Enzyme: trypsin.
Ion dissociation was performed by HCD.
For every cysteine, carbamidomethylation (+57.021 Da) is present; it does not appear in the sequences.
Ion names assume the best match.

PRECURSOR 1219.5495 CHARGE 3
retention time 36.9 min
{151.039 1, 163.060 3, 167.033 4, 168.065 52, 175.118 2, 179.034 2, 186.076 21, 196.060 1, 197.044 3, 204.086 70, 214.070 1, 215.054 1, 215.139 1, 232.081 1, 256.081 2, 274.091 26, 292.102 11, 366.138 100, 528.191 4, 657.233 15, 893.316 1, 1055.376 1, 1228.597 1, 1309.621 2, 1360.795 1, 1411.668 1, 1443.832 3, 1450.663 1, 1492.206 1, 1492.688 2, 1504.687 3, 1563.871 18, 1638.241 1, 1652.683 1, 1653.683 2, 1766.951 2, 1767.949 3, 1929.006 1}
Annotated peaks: no assignments
Best candidate: not identified
Precursor neutral mass: 3655.627 Da